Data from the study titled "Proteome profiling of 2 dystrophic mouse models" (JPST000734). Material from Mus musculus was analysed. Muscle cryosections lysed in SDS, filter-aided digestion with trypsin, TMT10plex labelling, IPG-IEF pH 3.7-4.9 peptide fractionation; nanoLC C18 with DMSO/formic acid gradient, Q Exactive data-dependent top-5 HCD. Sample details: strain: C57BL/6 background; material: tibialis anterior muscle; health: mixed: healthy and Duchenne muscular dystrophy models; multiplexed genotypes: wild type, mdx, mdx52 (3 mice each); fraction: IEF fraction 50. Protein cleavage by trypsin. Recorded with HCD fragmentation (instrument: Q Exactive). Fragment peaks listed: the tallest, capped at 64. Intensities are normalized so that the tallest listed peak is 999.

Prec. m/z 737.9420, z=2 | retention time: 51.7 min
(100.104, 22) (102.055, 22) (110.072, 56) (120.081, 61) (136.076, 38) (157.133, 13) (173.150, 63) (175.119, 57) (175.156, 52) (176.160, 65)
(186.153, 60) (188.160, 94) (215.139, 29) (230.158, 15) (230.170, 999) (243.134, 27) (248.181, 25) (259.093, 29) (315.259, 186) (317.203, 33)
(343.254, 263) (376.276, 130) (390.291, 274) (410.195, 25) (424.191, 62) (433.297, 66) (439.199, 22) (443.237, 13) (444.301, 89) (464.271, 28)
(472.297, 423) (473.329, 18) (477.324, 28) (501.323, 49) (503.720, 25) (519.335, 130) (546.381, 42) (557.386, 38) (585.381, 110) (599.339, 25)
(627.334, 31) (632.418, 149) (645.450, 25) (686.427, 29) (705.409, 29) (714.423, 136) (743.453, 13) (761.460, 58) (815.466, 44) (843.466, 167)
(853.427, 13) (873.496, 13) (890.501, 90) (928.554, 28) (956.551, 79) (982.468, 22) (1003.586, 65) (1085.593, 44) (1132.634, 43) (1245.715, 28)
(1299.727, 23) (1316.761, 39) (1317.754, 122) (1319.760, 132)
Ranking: {"[TMT6plex]-LEIEELE[Methyl]K[TMT6plex]": "90%"}
Modifications: a TMT 6/10/11-plex tag on the N-terminus, methylation on E7 and a TMT 6/10/11-plex tag on K8
Calculated monoisotopic mass: 1473.8696 Da
Mass error: -0.1 ppm
Matched intensity: 66%
Cleavages seen: 7 of 7
From protein: Titin (Ttn, A2ASS6)
Matched peaks:
y1 376.276
y2 519.335
y3 632.418
y4 761.460
y5 890.501
y6 1003.586
y7 1132.634
b1 343.254
b2 472.297
b3 585.381
b4 714.423
b5 843.466
b6 956.551
y2-H2O 501.323
y4-H2O 743.453
a1 315.259
a2 444.301
a3 557.386
a4 686.427
a5 815.466
a6 928.554
int. EI-CO 215.139
int. EI 243.134
int. EE 259.093
immonium E 102.055
whole tag 230.170